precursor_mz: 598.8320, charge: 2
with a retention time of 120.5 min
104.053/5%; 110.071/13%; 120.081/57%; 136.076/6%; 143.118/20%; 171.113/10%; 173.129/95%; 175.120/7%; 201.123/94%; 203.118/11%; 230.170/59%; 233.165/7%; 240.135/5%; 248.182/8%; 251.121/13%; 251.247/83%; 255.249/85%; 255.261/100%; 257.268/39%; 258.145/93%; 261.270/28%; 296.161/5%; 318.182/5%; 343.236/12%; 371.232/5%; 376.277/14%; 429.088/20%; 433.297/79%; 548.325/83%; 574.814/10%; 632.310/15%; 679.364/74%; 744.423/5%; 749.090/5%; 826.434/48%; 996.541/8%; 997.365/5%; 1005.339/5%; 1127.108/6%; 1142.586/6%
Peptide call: SLGLFMDGK(tmt) (0.99)
Theoretical neutral mass: 1195.6474 Da | Share of listed intensity explained: 61% | Bonds covered: 7 of 8 | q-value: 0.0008 | From protein: Aldehyde dehydrogenase 16 family, member A1 (A0A3Q2FW60) | Location: 37-45 | Organism: Cyprinodon variegatus | Precursor neutral mass: 1195.649 Da | Order not shown by the fragments: S1-L2
Peak labels: y1 376.277, y2 433.297, y3 548.325, y4 679.364, y5 826.434, y7 996.541, b2 201.123, b3 258.145, b4 371.232, b3-H2O 240.135, a2 173.129, a4 343.236, internal-LG-CO 143.118, internal-LG 171.113, internal-GLF 318.182, immonium M 104.053, immonium F 120.081, cleaved tag 230.170

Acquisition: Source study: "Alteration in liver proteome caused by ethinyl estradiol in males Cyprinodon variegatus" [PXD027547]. Sample: Cyprinodon variegatus. Sample conditions: run type: fraction series; material: liver; sex: male; TMT mix: 5 ethinyl estradiol 100 ng/L pools and 5 solvent control (DMSO) pools; time: 7 days exposure. Digestion protease: trypsin. MS used: LTQ Orbitrap Elite.